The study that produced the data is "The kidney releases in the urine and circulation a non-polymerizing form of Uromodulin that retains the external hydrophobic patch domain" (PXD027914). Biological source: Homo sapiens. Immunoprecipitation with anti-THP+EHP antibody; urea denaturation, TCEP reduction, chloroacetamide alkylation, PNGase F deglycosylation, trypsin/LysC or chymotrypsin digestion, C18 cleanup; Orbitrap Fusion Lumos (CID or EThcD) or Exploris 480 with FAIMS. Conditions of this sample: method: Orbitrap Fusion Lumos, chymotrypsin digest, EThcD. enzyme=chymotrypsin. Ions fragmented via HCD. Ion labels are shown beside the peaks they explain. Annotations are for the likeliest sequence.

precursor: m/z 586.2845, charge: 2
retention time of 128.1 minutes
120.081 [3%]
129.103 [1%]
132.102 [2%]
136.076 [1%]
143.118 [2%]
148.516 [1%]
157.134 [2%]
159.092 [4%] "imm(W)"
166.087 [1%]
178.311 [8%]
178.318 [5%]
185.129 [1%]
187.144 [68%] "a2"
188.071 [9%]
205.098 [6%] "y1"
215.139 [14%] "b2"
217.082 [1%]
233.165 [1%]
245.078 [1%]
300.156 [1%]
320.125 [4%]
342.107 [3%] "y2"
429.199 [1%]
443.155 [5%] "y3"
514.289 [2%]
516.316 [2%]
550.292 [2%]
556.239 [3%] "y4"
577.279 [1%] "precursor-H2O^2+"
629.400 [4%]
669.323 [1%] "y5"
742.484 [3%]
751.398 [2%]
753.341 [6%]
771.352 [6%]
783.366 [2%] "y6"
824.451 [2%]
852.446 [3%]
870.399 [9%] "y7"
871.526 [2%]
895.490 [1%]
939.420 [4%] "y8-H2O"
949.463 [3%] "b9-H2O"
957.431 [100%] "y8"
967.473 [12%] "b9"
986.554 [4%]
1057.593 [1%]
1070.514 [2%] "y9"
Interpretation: TLSSNILTDW and a sodium ion in place of a proton (+21.982 Da), position not fixed by the fragments, very likely, 90%